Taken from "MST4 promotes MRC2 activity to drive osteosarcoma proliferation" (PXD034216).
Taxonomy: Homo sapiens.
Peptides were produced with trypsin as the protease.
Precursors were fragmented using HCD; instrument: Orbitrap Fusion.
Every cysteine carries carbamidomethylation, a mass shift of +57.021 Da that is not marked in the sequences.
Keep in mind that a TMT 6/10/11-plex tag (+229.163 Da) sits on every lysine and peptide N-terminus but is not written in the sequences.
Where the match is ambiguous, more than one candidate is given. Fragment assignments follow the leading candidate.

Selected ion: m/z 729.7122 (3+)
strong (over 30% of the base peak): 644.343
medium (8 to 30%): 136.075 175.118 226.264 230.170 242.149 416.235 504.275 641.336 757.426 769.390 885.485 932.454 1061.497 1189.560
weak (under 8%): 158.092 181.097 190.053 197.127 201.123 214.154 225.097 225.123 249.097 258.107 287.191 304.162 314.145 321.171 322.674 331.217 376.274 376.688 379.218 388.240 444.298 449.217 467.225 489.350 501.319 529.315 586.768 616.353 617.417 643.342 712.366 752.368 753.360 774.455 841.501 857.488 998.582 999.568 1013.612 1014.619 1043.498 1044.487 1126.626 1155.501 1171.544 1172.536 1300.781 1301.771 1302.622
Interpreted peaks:
175.12 → y1 +R
304.16 → y2 +E
504.28 → y4 +SL
641.34 → y5 +H
321.17 → y5^2
769.39 → y6 +Q
932.45 → y7 +Y
1061.50 → y8 +E
1189.56 → y9 +Q
287.19 → b1 +G
416.24 → b2 +E
529.32 → b3 +L
644.34 → b4 +D
757.43 → b5 +L
885.49 → b6 +Q
1126.63 → b8 +LQ
158.09 → y1-17
752.37 → y6-17
376.69 → y6-17^2
1043.50 → y8-18
1171.54 → y9-18
1172.54 → y9-17
586.77 → y9-17^2
388.24 → a2
501.32 → a3
857.49 → a6
201.12 → int(SL)
214.15 → int(LQ-28)
225.10 → int(HS)
242.15 → int(LQ)
258.11 → int(QE)
467.23 → int(HSLE)
136.08 → Y immonium
230.17 → intact tag
Best candidate: GELDLQLQEYQHSLER
Probability correct: 99%
Mods: only the fixed ones
Chemical formula: C92[13C]4H152N25[15N]O32
Precursor error: -1.0 ppm
Explained intensity: 78%
Bond coverage: 14 of 15
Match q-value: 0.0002
Species: Homo sapiens
Measured neutral mass: 2186.115 Da